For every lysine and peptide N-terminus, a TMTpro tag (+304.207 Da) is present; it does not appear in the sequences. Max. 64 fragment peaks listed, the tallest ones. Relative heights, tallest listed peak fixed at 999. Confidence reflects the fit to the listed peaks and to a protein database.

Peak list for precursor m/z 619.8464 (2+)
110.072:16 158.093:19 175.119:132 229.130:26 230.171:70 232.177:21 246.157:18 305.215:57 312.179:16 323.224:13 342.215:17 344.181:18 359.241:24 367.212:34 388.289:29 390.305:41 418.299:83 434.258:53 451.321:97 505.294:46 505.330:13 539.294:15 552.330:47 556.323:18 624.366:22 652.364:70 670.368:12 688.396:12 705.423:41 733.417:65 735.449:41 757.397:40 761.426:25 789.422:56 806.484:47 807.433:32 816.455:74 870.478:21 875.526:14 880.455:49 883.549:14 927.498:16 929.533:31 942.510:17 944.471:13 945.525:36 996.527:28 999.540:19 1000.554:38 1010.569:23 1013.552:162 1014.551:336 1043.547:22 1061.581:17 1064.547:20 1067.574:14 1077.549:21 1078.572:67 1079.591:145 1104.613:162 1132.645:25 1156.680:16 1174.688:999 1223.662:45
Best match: LSNNM(ox)LAR
Probability correct: 90%
Precursor error: +0.7 ppm
Intensity explained: 19%
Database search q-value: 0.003
Protein: Carboxypeptidase N subunit 2 (Cpn2, Q9DBB9)
Annotation:
158.09,y1-NH3
175.12,y1
229.13,y2-NH3
246.16,y2
305.22,intact tag
342.22,y3-NH3
359.24,y3
390.31,a1
418.30,b1
505.33,b2
556.32,y5-CH4SO
670.37,y6-CH4SO
705.42,a4
733.42,b4
757.40,y7-CH4SO
816.46,b5-CH4SO
880.46,b5

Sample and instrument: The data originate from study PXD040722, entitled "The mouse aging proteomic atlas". The sample analysed here came from Mus musculus. Conditions of this sample: strain: C57BL/6J; genotype: wild type; mixed in run: ages 6, 15, 24 and 30 months. Protein digestion was performed with trypsin. What were the spectra measured on? Orbitrap Fusion Lumos.